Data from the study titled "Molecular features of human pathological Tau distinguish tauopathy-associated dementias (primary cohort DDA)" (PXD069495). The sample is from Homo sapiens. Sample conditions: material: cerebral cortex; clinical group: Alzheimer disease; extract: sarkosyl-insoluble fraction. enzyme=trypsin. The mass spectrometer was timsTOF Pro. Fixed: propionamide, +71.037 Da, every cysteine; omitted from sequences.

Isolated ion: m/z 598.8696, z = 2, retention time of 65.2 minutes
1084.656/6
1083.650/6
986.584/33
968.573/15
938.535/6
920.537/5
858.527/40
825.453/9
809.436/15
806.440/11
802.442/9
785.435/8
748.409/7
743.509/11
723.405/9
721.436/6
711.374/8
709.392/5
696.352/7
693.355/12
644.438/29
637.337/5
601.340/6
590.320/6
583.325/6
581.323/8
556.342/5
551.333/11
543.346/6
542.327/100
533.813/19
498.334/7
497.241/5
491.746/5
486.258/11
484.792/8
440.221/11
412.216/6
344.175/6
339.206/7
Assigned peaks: b3 = 339.206 | y9-H2O 2+ = 484.792 | PQDVG internal = 497.241 | y10-NH3 2+ = 533.813 | y10 2+ = 542.327 | y6 = 644.438 | b7 = 723.405 | y7 = 743.509 | b8-H2O = 806.440 | y8 = 858.527 | y9-H2O = 968.573 | y9 = 986.584 | y10 = 1083.650 | y10 isotope = 1084.656
Proposed peptides:
* IPQDVGLTILK [99%]
Molecular formula: C55H97N13O16 | Calculated mass: 1195.7176 Da | Matched intensity: 60% | Cleavages seen: 6 of 10 | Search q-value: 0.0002 | Protein's organism: Homo sapiens | Cleavage: one end was not made by the enzyme